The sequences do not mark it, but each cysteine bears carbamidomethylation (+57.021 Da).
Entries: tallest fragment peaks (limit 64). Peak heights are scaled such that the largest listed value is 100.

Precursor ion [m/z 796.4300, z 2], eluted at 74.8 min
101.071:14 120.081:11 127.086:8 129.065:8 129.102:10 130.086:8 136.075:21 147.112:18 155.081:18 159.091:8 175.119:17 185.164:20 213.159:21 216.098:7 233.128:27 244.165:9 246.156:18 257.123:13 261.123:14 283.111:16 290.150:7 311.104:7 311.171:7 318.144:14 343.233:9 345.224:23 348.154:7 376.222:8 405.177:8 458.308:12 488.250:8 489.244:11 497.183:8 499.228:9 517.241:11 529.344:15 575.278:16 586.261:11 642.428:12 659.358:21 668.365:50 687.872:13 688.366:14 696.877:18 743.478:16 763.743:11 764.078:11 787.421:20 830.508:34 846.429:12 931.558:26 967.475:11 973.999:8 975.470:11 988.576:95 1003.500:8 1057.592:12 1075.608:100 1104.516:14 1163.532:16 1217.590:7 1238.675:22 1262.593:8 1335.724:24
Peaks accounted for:
175.119 y1
246.156 y2
345.224 y3
458.308 y4
529.344 y5
642.428 y6
743.478 y7
830.508 y8
931.558 y9
988.576 y10
1075.608 y11
1238.675 y12
1335.724 y13
668.365 y13^2+
696.877 y14^2+
129.065 b2
257.123 b4
517.241 b6
1057.592 y11-H2O
659.358 y13-H2O^2+
687.872 y14-H2O^2+
688.366 y14-NH3^2+
499.228 b6-H2O
586.261 b7-H2O
101.071 a2
489.244 a6
787.421 p-H2O^2+
127.086 int GP-CO
155.081 int GP
185.164 int LV-CO
213.159 int LV
233.128 int PY-CO
261.123 int PY
318.144 int GPY
348.154 int PYS
405.177 int GPYS
136.075 imm. Y
Proposed peptide: AGAGPYSGTSTLALVAR [90%]
Modifications: none
Formula: C69H114N20O23
Protein: ATP synthase subunit e, mitochondrial (Mp_4g01040, A0AAF6B519)
Residues: 2-18
Species: Marchantia polymorpha
Observed mass: 1590.845 Da

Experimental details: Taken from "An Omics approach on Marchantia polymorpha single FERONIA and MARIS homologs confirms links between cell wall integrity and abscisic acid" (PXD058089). Organism of origin: Marchantia polymorpha. The sample: run type: fraction series; material: thallus with rhizoids; pooled conditions: Tak-1, Tak-2, Mpfer-1, Mpmri-1; extract: strong cation exchange fractionation; fraction: SCX fraction 6. Enzyme used for proteolysis: trypsin. Fragmentation: HCD; instrument: Q Exactive Plus.